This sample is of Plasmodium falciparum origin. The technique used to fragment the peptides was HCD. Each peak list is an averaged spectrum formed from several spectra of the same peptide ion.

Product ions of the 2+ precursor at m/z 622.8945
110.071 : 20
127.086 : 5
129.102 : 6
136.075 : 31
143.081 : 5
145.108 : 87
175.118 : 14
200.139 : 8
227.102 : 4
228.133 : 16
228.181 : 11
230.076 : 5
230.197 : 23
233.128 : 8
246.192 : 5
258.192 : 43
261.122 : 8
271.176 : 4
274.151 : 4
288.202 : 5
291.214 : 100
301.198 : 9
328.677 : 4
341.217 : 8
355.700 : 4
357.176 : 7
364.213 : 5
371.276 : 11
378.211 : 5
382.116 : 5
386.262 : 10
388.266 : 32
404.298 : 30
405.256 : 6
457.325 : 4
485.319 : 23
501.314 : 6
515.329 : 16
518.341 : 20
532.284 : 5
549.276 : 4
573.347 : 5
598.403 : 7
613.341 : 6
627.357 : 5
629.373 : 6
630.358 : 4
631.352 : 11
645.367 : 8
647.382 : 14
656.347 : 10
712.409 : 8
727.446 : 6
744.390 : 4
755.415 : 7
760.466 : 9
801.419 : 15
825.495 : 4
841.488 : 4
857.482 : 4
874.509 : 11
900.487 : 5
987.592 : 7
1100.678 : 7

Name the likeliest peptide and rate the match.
{"(+144.10)-LINLENIK(+144.10)": "very high"}

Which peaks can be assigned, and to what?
[(291.21, "y1"), (404.30, "y2"), (518.34, "y3"), (647.38, "y4"), (760.47, "y5"), (874.51, "y6"), (987.59, "y7"), (258.19, "b1"), (371.28, "b2"), (485.32, "b3"), (598.40, "b4"), (727.45, "b5"), (841.49, "b6"), (501.31, "y3-NH3"), (629.37, "y4-H2O"), (630.36, "y4-NH3"), (857.48, "y6-NH3"), (230.20, "a1"), (457.33, "a3"), (200.14, "internal IN-CO"), (228.13, "internal IN"), (341.22, "internal INL"), (357.18, "internal NLE"), (145.11, "tag ion")]

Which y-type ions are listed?
y1, y2, y3, y4, y5, y6 and y7.

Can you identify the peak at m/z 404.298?
What appears at m/z 404.298 is y2, namely the last 2 residues (IK), charge 1+.

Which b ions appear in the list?
b1, b2, b3, b4, b5 and b6.